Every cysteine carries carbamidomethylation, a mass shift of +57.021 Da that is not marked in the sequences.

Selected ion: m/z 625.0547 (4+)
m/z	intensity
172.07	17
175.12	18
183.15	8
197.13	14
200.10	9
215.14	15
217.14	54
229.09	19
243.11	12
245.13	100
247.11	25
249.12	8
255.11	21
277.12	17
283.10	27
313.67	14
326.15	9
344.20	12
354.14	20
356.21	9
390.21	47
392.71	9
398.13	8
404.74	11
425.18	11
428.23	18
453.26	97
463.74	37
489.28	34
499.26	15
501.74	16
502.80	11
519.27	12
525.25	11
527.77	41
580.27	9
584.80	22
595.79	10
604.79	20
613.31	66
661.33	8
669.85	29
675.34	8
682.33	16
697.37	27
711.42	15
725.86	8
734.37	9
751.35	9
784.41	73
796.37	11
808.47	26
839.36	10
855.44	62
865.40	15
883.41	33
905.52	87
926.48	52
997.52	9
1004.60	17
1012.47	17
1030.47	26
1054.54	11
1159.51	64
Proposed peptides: {"GGPGLHYGGSFELGNGAAASAHVSQR": 0.99}
Chemical formula: C107H161N35O35 | Calculated mass: 2496.1894 Da | Mass error: +0.1 ppm | Bond coverage: 18 of 25 | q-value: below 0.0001 | Protein: TonB-dependent receptor (Pden_1368, A1B1S5) | Location: 157-182 | Precursor neutral mass: 2496.190 Da | Order taken from the database: G1-H6, S24-Q25
Marked peaks:
172.07	17	int(GN)
175.12	18	y(1)
183.15	8	n/a
197.13	14	n/a
200.10	9	int(GAA)
215.14	15	n/a
217.14	54	n/a
229.09	19	int(GNG)
243.11	12	int(NGA)
245.13	100	n/a
247.11	25	n/a
249.12	8	int(FE-CO)
255.11	21	n/a
277.12	17	int(FE)
283.10	27	n/a
313.67	14	y(5)²⁺
326.15	9	n/a
344.20	12	n/a
354.14	20	n/a
356.21	9	n/a
390.21	47	y(3)
392.71	9	y(7)²⁺
398.13	8	n/a
404.74	11	n/a
425.18	11	n/a
428.23	18	y(8)²⁺
453.26	97	n/a
463.74	37	y(9)²⁺
489.28	34	y(4)
499.26	15	y(10)²⁺
501.74	16	n/a
502.80	11	n/a
519.27	12	b(6)
525.25	11	n/a
527.77	41	y(11)²⁺
580.27	9	b(12)²⁺
584.80	22	y(12)²⁺
595.79	10	n/a
604.79	20	y(13)-NH3²⁺
613.31	66	y(13)²⁺
661.33	8	y(14)-NH3²⁺
669.85	29	y(14)²⁺
675.34	8	n/a
682.33	16	b(7)
697.37	27	y(6)
711.42	15	n/a
725.86	8	y(15)-NH3²⁺
734.37	9	y(15)²⁺
751.35	9	n/a
784.41	73	y(7)
796.37	11	b(9)
808.47	26	n/a
839.36	10	n/a
855.44	62	y(8)
865.40	15	b(10)-H2O
883.41	33	b(10)
905.52	87	n/a
926.48	52	y(9)
997.52	9	y(10)
1004.60	17	n/a
1012.47	17	b(11)-H2O
1030.47	26	b(11)
1054.54	11	y(11)
1159.51	64	b(12)
Further peaks fit a co-eluting peptide: IMVPPHIGVGTK [z=2] - b(2) 245.13, b(3) 344.20, y(7) 711.42, y(8) 808.47, y(9) 905.52, y(10) 1004.60

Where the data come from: The sample was prepared from Paracoccus denitrificans PD1222. Conditions of this sample: strain: PD1222; material: cells; time: mid-exponential phase; extract: SDS lysate, tryptic peptides (SP3). Proteolysis was carried out with trypsin. Which instrument? Q Exactive.